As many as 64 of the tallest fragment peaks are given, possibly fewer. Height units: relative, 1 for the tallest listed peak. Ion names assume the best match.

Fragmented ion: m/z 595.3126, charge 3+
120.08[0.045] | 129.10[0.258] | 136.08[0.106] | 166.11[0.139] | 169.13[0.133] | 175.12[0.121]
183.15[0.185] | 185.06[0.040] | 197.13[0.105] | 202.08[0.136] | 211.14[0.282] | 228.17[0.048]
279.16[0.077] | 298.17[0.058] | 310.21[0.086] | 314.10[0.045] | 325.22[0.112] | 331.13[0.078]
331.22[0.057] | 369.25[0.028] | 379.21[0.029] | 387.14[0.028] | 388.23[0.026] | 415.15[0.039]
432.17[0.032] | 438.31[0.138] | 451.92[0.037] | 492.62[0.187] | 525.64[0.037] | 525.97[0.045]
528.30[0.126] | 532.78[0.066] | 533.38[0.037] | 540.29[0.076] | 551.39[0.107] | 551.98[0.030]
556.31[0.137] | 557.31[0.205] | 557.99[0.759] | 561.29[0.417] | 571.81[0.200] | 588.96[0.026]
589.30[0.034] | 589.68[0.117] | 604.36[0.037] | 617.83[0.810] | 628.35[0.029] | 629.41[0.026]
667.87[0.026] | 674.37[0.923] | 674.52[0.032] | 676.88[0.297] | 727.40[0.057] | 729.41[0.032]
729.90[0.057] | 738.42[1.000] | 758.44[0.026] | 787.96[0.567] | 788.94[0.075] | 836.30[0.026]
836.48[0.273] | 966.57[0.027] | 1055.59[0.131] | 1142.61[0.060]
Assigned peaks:
676.88	y13++
571.81	y11++
202.08	b2+
1055.59	y10+
528.30	y10++
175.12	y1+
331.13	b3+
1142.61	y11+
727.40	y14++
314.10	b3-NH3+
185.06	b2-NH3+
415.15	b4-NH3+
589.30	precursor-H2O+++
432.17	b4+
628.35	y12++
667.87	y13-H2O++
388.23	y4+
629.41	y6+
758.44	y7+
ID: SNETPLSPEAEKLAAAR (prob. 99%)
Modifications: none; Molecular formula: C75H126N22O28; Error: +2.7 ppm; Bond coverage: 10 of 16; Species: Akkermansia muciniphila

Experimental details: The biological material was derived from Akkermansia muciniphila ATCC BAA-835. Cleavage enzyme: trypsin. Measured on Orbitrap Exploris 480 (HCD).